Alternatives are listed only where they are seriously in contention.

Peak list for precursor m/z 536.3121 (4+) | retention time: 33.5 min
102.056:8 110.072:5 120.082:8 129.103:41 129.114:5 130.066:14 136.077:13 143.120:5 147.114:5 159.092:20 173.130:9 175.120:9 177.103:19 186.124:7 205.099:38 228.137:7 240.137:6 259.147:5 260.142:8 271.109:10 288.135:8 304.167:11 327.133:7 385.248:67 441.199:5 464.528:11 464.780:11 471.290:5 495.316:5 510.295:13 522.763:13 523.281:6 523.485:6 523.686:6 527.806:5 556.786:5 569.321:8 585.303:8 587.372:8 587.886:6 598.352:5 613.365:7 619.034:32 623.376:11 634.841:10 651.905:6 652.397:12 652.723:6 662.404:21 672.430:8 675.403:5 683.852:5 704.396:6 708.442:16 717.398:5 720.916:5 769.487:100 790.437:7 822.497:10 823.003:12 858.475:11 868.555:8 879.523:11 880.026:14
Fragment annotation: 175.120 (y1), 662.404 (y5), 495.316 (y8++), 587.372 (y10++), 651.905 (y11++), 708.442 (y12++), 822.497 (y14++), 879.523 (y15++), 619.034 (y16+++), 464.528 (y16++++), 652.723 (y17+++), 288.135 (b2), 260.142 (a2), 327.133 (internal-PND), 102.056 (imm(E)), 129.114 (imm(R)), 136.077 (imm(Y)), 159.092 (imm(W)), 464.780 (y16++++ isotope), 823.003 (y14++ isotope), 880.026 (y15++ isotope)
Peptide candidates:
1) WTPNDLLEALKAKPYVKR 0.99
Formula: C100H160N26O26 | Monoisotopic mass: 2141.1997 Da | Precursor mass error: +9.1 ppm | Matched intensity: 30% | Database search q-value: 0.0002 | Protein match: Protein FixC (DEACI_2543, A0A8S0VXG4) | Residues: 249-266 | Organism: Acididesulfobacillus acetoxydans | Measured neutral mass: 2141.219 Da | Stretches of unproven order: D5-L6, A9-L10, K11-K13, P14-K17

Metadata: Species: Acididesulfobacillus acetoxydans. Sample details: strain: DSM 29876; material: cells; medium: anoxic basal medium with glycerol and yeast extract; time: mid-exponential phase; treatment: sulfate as electron acceptor (20 mM sulfate). enzyme=trypsin. Acquired on Orbitrap Exploris 480 with HCD.